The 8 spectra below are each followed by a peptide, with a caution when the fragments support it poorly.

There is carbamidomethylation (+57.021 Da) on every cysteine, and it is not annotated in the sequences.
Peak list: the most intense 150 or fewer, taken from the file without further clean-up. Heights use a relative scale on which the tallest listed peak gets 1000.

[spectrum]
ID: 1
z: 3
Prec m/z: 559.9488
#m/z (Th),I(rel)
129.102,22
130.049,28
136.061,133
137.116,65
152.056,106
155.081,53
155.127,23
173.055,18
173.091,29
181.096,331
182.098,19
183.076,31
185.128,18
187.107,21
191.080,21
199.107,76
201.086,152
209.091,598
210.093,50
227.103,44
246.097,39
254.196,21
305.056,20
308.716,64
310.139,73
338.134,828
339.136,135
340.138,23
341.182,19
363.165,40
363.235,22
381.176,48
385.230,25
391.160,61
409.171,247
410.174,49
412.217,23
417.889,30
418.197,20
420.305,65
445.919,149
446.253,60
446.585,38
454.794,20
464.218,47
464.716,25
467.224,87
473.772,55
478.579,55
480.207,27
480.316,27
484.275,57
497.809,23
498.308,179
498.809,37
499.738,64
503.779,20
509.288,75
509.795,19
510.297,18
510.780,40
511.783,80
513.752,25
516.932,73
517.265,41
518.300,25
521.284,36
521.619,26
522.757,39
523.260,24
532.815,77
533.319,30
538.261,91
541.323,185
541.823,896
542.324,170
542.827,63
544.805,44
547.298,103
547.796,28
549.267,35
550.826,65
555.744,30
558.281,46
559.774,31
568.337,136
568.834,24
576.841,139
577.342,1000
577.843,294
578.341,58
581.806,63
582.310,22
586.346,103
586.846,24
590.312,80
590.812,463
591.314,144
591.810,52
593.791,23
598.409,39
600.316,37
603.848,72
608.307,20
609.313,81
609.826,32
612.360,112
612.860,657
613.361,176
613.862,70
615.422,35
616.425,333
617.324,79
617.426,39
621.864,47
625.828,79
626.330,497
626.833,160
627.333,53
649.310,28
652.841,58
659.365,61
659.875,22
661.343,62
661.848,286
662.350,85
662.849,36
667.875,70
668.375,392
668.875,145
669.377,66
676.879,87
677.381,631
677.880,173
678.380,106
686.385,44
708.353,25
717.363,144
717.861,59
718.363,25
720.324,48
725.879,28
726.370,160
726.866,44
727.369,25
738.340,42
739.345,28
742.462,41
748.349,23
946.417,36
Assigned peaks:
- y1 +K(+8), 155.127
- y2 +V, 254.196
- y3 +R(+10), 420.305
- y5 +PV, 616.425
- y5^2, 308.716
- y8^2 +R(+10)GS(ph), 503.779
- y9^2 +S, 547.298
- y10^2 +S, 590.812
- y11^2 +A, 626.330
- y12^2 +A, 661.848
- y13^2 +E, 726.370
- y14^3 +P, 516.932
- b2 +EP, 227.103
- y1-H2O, 137.116
- y7-H3PO4, 742.462
- y7-NH3^2, 412.217
- y8-H3PO4^2, 454.794
- y9-H3PO4^2, 498.308
- y10-H3PO4^2, 541.823
- y10-H2O^2, 581.806
- y11-H3PO4^2, 577.342
- y11-H2O^2, 617.324
- y12-H3PO4^2, 612.860
- y12-H2O^2, 652.841
- y13-H3PO4^2, 677.381
- y13-H2O^2, 717.363
- b2-H2O, 209.091
- b3-H2O, 338.134
- b4-H2O, 409.171
- b5-H2O, 480.207
- a2, 199.107
- EA-CO internal, 173.091
- EA-H2O internal, 183.076
- EA internal, 201.086
- SSR(+10) internal, 341.182
- PVR(+10) internal, 363.235
- b2-H2O M+1, 210.093
- b3-H2O M+1, 339.136
- b3-H2O M+2, 340.138
- b4-H2O M+1, 410.174
- y9-H3PO4^2 M+1, 498.809
- y14^3 M+1, 517.265
- y10-H3PO4^2 M+1, 542.324
- y10-H3PO4^2 M+2, 542.827
- y9^2 M+1, 547.796
- y11-H3PO4^2 M+1, 577.843
- y11-H3PO4^2 M+2, 578.341
- y10-H2O^2 M+1, 582.310
- y10^2 M+1, 591.314
- y10^2 M+2, 591.810
- y12-H3PO4^2 M+1, 613.361
- y12-H3PO4^2 M+2, 613.862
- y5 M+1, 617.426
- y11^2 M+1, 626.833
- y11^2 M+2, 627.333
- y12^2 M+1, 662.350
- y12^2 M+2, 662.849
- y13-H3PO4^2 M+1, 677.880
- y13-H3PO4^2 M+2, 678.380
- y13-H2O^2 M+1, 717.861
- y13-H2O^2 M+2, 718.363
- y13^2 M+1, 726.866
- y13^2 M+2, 727.369
First choice: EPEAASSR(+10)GS(ph)PVR(+10)VK(+8) - 0.90 / EPEAASS(ph)R(+10)GSPVR(+10)VK(+8) - 0.10
The doubt is over which residue is modified.

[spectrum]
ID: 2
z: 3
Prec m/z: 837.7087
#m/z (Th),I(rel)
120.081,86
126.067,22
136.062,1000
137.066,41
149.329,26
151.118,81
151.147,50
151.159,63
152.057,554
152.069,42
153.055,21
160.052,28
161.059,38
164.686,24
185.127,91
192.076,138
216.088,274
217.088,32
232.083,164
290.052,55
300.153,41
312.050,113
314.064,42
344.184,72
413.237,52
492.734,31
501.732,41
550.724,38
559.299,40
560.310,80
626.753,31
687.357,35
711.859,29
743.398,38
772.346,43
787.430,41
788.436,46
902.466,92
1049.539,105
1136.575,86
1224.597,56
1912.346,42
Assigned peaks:
- y1 +R(+10), 185.127
- y2 +D, 300.153
- y3 +I, 413.237
- y4 +F, 560.310
- y6 +NL, 787.430
- y7 +D, 902.466
- y8 +F, 1049.539
- y9 +S, 1136.575
- b9^2, 550.724
- b5-H3PO4, 559.299
- b6-H3PO4, 687.357
- b6-H3PO4^2, 344.184
- b9-H3PO4^2, 501.732
- imm(F), 120.081
First choice: HR(+10)VSS(ph)QAEDTSSSFDNLFIDR(+10) - 0.55 / HR(+10)VS(ph)SQAEDTSSSFDNLFIDR(+10) - 0.40
The doubt is over which residue is modified.

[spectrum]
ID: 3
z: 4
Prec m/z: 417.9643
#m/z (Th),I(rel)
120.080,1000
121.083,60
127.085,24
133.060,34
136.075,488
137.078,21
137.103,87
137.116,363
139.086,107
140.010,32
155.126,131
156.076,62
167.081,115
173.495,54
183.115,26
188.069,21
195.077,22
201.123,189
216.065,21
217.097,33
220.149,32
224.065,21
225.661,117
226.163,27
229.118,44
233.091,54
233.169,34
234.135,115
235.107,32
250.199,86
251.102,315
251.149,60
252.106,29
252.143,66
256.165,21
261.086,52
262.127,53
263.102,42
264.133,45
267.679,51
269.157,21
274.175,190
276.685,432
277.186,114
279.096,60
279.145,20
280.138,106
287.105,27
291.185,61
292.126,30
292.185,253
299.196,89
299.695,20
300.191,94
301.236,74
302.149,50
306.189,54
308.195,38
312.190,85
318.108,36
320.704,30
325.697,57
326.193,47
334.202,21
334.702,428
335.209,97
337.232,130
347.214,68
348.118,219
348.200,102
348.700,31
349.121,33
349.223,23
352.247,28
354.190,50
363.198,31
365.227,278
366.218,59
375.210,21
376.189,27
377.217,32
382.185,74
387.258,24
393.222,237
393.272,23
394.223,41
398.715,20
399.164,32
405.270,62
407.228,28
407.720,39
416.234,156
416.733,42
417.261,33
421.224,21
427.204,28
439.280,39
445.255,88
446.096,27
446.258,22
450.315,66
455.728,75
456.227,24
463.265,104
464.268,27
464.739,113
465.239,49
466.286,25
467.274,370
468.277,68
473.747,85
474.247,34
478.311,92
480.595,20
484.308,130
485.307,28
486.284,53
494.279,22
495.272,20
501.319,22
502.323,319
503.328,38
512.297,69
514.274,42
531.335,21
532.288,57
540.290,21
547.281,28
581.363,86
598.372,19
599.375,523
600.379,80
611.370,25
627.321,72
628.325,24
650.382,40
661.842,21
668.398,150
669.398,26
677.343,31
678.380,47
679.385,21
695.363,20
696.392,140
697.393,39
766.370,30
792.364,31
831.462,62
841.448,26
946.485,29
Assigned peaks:
- y1 +K(+8), 155.126
- y2 +H, 292.185
- y3 +L, 405.270
- y4 +P, 502.323
- y5 +P, 599.375
- y5^2, 300.191
- y6 +S(ph), 766.370
- b2 +LK(+8), 250.199
- b3 +D, 365.227
- b3^2, 183.115
- b4 +L, 478.311
- y1-H2O, 137.116
- y2-H2O, 274.175
- y3-H2O, 387.258
- y4-H2O, 484.308
- y6-H3PO4, 668.398
- y6-H3PO4^2, 334.702
- y7-H3PO4, 831.462
- y7-H3PO4^2, 416.234
- y8-H3PO4, 946.485
- y8-H3PO4^2, 473.747
- y9-H3PO4^2, 547.281
- b3-H2O, 347.214
- b3-NH3, 348.200
- a3, 337.232
- a4, 450.315
- DL-CO internal, 201.123
- DL internal, 229.118
- FD-CO internal, 235.107
- DY-CO internal, 251.102
- LH internal, 251.149
- K(+8)D internal, 252.143
- FD internal, 263.102
- DY internal, 279.096
- PPL internal, 308.195
- DLF internal, 376.189
- PPLH internal, 445.255
- DYS(ph) internal, 446.096
- K(+8)DLF internal, 512.297
- imm(F), 120.080
- imm(Y), 136.075
- imm(F) M+1, 121.083
- imm(Y) M+1, 137.078
- DY-CO internal M+1, 252.106
- y6-H3PO4^2 M+1, 335.209
- y7-H3PO4^2 M+1, 416.733
- PPLH internal M+1, 446.258
- y8-H3PO4^2 M+1, 474.247
- y4-H2O M+1, 485.307
- y4 M+1, 503.328
- y5 M+1, 600.379
- y6-H3PO4 M+1, 669.398
First choice: LK(+8)DLFDYS(ph)PPLHK(+8) - 0.99

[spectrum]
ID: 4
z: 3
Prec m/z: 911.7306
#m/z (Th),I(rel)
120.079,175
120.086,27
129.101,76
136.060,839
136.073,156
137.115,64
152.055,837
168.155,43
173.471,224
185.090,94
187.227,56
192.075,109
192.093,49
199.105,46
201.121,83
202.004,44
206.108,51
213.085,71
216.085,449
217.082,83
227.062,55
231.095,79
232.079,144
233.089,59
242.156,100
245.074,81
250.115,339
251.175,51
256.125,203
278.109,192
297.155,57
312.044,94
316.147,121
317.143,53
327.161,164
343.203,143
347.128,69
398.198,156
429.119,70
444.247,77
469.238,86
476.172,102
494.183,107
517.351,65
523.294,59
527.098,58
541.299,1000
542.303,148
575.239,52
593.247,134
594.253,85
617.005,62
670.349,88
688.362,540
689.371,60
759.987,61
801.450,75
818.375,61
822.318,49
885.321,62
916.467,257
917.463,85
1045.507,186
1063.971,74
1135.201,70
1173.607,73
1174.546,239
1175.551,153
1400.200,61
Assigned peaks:
- y2 +SK(+8), 242.156
- y3 +T, 343.203
- y4 +T, 444.247
- y5 +P, 541.299
- y6 +F, 688.362
- y7 +I, 801.450
- y8 +D, 916.467
- y9 +E, 1045.507
- y10 +E, 1174.546
- b2 +NY, 278.109
- b4 +SE, 494.183
- b5 +V, 593.247
- y1-H2O, 137.115
- y5-H2O, 523.294
- y6-H2O, 670.349
- b3-H2O, 347.128
- b4-H2O, 476.172
- b5-H2O, 575.239
- a2, 250.115
- PT internal, 199.105
- SE internal, 217.082
- DE-H2O internal, 227.062
- DE internal, 245.074
- SEV internal, 316.147
- DES(ph)D internal, 527.098
- imm(F), 120.079
- imm(Y), 136.073
- y5 M+1, 542.303
- b5 M+1, 594.253
- y6 M+1, 689.371
- y8 M+1, 917.463
- y10 M+1, 1175.551
First choice: NYSEVIEVDES(ph)DVEEDIFPTTSK(+8) - 0.99

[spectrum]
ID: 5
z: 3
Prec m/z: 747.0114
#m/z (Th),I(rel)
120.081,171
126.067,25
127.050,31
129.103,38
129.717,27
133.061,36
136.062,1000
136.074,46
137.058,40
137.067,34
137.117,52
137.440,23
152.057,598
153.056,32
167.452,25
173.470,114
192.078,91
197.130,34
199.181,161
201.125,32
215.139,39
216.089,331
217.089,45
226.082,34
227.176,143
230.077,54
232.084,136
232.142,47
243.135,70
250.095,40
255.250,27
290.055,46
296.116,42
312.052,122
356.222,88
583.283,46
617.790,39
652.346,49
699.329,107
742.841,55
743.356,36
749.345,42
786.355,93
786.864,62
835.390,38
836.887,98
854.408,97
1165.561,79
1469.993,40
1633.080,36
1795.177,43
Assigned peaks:
- y2 +GR, 232.142
- y5 +YKE, 652.346
- y7 +SD, 854.408
- y10 +PDV, 1165.561
- y10^2, 583.283
- b2 +LL, 227.176
- b3 +E, 356.222
- y11-H3PO4^2, 617.790
- y12-H3PO4^2, 699.329
- y13-H3PO4^2, 742.841
- y14-H3PO4^2, 786.355
- y15-H3PO4^2, 836.887
- a2, 199.181
- y14-H3PO4^2 M+1, 786.864
First choice: LLELTSSYS(ph)PDVSDYKEGR - 0.99

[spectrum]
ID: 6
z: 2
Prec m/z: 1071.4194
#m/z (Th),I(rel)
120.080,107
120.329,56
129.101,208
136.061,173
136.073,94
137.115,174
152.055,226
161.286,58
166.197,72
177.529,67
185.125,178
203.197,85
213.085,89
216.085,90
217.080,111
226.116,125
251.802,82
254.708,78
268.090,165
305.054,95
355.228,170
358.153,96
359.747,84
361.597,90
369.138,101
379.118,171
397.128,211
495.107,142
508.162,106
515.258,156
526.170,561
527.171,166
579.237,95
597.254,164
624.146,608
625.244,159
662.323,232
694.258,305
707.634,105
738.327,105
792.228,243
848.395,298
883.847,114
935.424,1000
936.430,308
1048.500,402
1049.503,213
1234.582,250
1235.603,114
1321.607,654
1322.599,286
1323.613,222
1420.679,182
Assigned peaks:
- y1 +R(+10), 185.125
- y3 +GL, 355.228
- y4 +C, 515.258
- y5 +F, 662.323
- y6 +W, 848.395
- y7 +S, 935.424
- y8 +I, 1048.500
- y9 +W, 1234.582
- y10 +S, 1321.607
- y11 +V, 1420.679
- b4-H3PO4, 495.107
- b5-H3PO4, 624.146
- EEV internal, 358.153
- imm(F), 120.080
- y7 M+1, 936.430
- y8 M+1, 1049.503
- y9 M+1, 1235.603
- y10 M+1, 1322.599
- y10 M+2, 1323.613
First choice: (ac)-S(ph)SS(ph)EEVSWISWFCGLR(+10) - 0.35 / (ac)-S(ph)S(ph)SEEVSWISWFCGLR(+10) - 0.35 / (ac)-SS(ph)S(ph)EEVSWISWFCGLR(+10) - 0.30
The doubt is over which residue is modified.

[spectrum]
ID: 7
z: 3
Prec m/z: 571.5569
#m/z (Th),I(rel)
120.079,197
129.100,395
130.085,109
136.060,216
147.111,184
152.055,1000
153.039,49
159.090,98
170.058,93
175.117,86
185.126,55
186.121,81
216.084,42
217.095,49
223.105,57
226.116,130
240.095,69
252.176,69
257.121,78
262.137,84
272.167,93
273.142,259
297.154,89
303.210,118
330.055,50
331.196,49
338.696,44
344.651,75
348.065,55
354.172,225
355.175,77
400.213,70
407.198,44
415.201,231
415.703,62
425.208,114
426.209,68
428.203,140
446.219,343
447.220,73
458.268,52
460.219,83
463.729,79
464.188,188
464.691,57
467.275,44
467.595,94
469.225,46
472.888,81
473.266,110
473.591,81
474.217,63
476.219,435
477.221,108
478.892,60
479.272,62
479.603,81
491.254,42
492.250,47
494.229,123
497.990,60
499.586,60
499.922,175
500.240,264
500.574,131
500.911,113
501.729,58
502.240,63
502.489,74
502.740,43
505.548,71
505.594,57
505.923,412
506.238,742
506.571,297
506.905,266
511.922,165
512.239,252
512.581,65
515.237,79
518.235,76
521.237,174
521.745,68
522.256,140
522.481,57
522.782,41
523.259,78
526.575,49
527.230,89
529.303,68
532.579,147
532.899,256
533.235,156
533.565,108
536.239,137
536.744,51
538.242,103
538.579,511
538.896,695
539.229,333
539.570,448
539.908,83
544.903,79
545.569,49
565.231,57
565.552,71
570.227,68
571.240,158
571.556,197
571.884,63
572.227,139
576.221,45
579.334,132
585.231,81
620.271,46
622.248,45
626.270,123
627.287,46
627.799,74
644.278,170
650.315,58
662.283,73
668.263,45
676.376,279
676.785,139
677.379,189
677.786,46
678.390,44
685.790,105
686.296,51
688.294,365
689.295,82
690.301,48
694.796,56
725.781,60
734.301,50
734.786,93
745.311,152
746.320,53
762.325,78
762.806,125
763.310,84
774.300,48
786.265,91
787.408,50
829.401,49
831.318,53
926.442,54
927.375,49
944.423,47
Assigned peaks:
- y1 +K, 147.111
- y2 +D, 262.137
- y4 +PS, 446.219
- y8, 927.375
- y8^2, 464.188
- b3 +RSY, 407.198
- b6 +S(ph)PD, 786.265
- y1-H2O, 129.100
- y1-NH3, 130.085
- y4-H2O, 428.203
- y5-H3PO4, 515.237
- y6-H3PO4, 644.278
- y8-H3PO4, 829.401
- y8-H3PO4^2, 415.201
- y9-H3PO4, 944.423
- y10-H3PO4^2, 521.237
- b4-H3PO4, 476.219
- b6-H3PO4, 688.294
- b6-H3PO4^2, 344.651
- b7-H3PO4, 745.311
- b9-H3PO4^2, 501.729
- b10-H3PO4^2, 585.231
- b13-H3PO4^2, 734.786
- precursor-H3PO4^3, 538.896
- precursor^3, 571.556
- y8-H3PO4^2 M+1, 415.703
- y4 M+1, 447.220
- y8^2 M+1, 464.691
- b4-H3PO4 M+1, 477.221
- y10-H3PO4^2 M+1, 521.745
- precursor-H3PO4^3 M+1, 539.229
- precursor-H3PO4^3 M+2, 539.570
- precursor-H3PO4^3 M+3, 539.908
- precursor^3 M+1, 571.884
- b6-H3PO4 M+1, 689.295
- b6-H3PO4 M+2, 690.301
- b7-H3PO4 M+1, 746.320
First choice: RSYS(ph)PDGKES(ph)PSDK - 0.90 / RS(ph)YSPDGKES(ph)PSDK - 0.10
The doubt is over which residue is modified.

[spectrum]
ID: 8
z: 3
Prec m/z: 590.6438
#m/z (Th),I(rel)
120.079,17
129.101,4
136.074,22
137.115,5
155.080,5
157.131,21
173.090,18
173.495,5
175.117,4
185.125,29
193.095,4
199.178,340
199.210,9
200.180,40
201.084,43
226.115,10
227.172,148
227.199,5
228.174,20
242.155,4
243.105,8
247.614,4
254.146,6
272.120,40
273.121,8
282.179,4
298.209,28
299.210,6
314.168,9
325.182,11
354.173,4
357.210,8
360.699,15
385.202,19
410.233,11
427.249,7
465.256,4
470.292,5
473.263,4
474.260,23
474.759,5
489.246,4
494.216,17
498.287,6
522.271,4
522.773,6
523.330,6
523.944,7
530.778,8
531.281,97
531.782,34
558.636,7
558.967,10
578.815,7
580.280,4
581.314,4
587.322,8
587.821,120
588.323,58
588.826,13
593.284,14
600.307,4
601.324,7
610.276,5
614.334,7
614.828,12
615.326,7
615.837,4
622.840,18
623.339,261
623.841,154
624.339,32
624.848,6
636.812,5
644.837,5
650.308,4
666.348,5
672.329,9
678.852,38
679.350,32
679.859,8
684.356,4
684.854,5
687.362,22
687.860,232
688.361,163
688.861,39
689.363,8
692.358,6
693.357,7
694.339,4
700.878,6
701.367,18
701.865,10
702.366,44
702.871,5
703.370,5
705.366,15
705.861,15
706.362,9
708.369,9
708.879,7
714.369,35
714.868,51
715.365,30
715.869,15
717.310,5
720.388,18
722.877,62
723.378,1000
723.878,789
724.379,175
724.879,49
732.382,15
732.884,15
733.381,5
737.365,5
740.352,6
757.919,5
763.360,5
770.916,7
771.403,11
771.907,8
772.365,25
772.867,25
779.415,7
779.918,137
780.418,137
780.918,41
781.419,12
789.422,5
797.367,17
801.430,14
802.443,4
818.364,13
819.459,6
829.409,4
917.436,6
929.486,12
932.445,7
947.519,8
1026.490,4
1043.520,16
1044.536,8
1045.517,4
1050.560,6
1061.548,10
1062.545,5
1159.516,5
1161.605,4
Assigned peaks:
- y1 +R(+10), 185.125
- y5, 717.310
- y6 +T, 818.364
- y7 +V, 917.436
- y9 +NQ, 1159.516
- y9^2, 580.280
- y10^2 +L, 636.812
- y11^2 +A, 672.329
- y13^2 +AE, 772.365
- b2 +LL, 227.172
- b3 +A, 298.209
- b4 +E, 427.249
- b5 +A, 498.287
- y2-H3PO4, 254.146
- y3-H3PO4, 325.182
- y6-H3PO4, 720.388
- y6-H3PO4^2, 360.699
- y7-H3PO4, 819.459
- y7-H3PO4^2, 410.233
- y8-H3PO4, 947.519
- y8-H3PO4^2, 474.260
- y9-H3PO4, 1061.548
- y9-H3PO4^2, 531.281
- y10-H3PO4^2, 587.821
- y11-H3PO4^2, 623.339
- y12-H3PO4^2, 687.860
- y13-H3PO4^2, 723.378
- y13-H2O^2, 763.360
- y14-H3PO4^2, 779.918
- b7-NH3, 708.369
- b13-H2O^2, 700.878
- b13-NH3^2, 701.367
- a2, 199.178
- a5, 470.292
- AE-CO internal, 173.090
- AE internal, 201.084
- NQ internal, 243.105
- AEA internal, 272.120
- LAE internal, 314.168
- LAEA internal, 385.202
- a2 M+1, 200.180
- b2 M+1, 228.174
- AEA internal M+1, 273.121
- b3 M+1, 299.210
- y8-H3PO4^2 M+1, 474.759
- y9-H3PO4^2 M+1, 531.782
- y10-H3PO4^2 M+1, 588.323
- y10-H3PO4^2 M+2, 588.826
- y11-H3PO4^2 M+1, 623.841
- y11-H3PO4^2 M+2, 624.339
- y11-H3PO4^2 M+3, 624.848
- y12-H3PO4^2 M+1, 688.361
- y12-H3PO4^2 M+2, 688.861
- y12-H3PO4^2 M+3, 689.363
- b13-NH3^2 M+1, 701.865
- y13-H3PO4^2 M+1, 723.878
- y13-H3PO4^2 M+2, 724.379
- y13-H3PO4^2 M+3, 724.879
- y13^2 M+1, 772.867
- y14-H3PO4^2 M+1, 780.418
- y14-H3PO4^2 M+2, 780.918
- y14-H3PO4^2 M+3, 781.419
- y9-H3PO4 M+1, 1062.545
First choice: LLAEALNQVTQR(+10)AS(ph)R(+10) - 0.85 / LLAEALNQVT(ph)QR(+10)ASR(+10) - 0.15
The doubt is over which residue is modified.

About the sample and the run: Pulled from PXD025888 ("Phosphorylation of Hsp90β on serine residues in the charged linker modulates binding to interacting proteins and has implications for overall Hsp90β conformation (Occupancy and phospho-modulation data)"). Taxonomy: Homo sapiens. Measurements were performed with Orbitrap Fusion as the instrument.